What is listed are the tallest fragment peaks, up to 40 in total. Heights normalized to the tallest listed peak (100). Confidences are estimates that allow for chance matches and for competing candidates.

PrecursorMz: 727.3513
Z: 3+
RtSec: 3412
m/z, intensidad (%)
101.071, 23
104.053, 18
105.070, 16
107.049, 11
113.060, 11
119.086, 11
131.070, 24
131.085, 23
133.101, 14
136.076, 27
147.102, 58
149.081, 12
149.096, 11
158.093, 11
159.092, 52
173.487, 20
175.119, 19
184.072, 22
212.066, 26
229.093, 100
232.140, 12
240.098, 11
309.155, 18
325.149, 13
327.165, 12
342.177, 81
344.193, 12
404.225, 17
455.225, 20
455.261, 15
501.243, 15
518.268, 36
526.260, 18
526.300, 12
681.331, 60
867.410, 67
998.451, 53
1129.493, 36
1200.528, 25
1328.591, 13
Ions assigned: 101.071 imm(Q); 104.053 imm(M); 136.076 imm(Y); 158.093 y_1-NH3; 159.092 imm(W); 175.119 y_1; 212.066 b_2-NH3; 229.093 b_2; 232.140 y_2; 309.155 PTQ-H2O internal; 325.149 b_3-NH3; 327.165 PTQ internal; 342.177 b_3; 404.225 y_4; 455.225 PTQQ internal; 455.261 b_4; 501.243 y_5-NH3; 518.268 y_5; 526.260 PTQQA internal; 526.300 b_5; 681.331 y_6; 867.410 y_7; 998.451 y_8; 1129.493 y_9; 1200.528 y_10; 1328.591 y_11
Suggested sequence: NNLLAPTQQAMMWYNATGR
Confidence: confident, 99%
Alternatives: -
Mods: none; Formula: C94H146N28O28S2; Calculated monoisotopic mass: 2179.0303 Da; Intensity explained: 76%; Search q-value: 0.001

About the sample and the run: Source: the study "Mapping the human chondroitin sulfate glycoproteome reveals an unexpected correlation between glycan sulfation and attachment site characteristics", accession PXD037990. Sample conditions: organism: Homo sapiens; material: urine; clinical group: healthy; extract: strong anion exchange enriched chondroitin sulfate glycopeptides. Proteins were proteolysed with trypsin. Recorded with HCD fragmentation (instrument: Orbitrap Fusion).